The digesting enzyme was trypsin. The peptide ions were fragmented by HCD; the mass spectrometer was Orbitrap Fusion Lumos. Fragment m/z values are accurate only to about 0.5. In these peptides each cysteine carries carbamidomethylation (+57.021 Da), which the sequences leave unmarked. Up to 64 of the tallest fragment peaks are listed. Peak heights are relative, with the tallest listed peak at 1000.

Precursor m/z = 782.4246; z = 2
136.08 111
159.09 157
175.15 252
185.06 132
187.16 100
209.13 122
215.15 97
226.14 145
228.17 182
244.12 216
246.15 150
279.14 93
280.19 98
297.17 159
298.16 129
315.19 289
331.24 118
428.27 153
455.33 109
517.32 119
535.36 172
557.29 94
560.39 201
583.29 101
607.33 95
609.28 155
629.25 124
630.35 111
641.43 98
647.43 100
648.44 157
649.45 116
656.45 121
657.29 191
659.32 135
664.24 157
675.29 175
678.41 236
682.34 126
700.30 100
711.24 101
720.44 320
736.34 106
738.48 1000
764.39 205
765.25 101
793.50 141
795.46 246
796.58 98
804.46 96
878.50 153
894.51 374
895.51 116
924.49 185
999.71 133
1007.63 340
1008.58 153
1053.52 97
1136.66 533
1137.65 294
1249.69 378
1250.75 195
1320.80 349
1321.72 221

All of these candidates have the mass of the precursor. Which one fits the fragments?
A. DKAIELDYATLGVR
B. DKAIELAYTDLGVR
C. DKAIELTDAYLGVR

C: DKAIELTDAYLGVR.

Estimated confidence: 99%
Peak identities:
- immonium Y, 136.08
- y_1, 175.15
- b_2-H2O, 226.14
- b_2, 244.12
- b_3-H2O, 297.17
- b_3, 315.19
- y_3, 331.24
- b_4, 428.27
- b_5, 557.29
- y_5, 607.33
- y_6, 678.41
- y_7, 793.50
- y_8, 894.51
- y_8 M+1, 895.51
- y_9, 1007.63
- y_9 M+1, 1008.58
- y_10, 1136.66
- y_10 M+1, 1137.65
- y_11, 1249.69
- y_11 M+1, 1250.75
- y_12, 1320.80
- y_12 M+1, 1321.72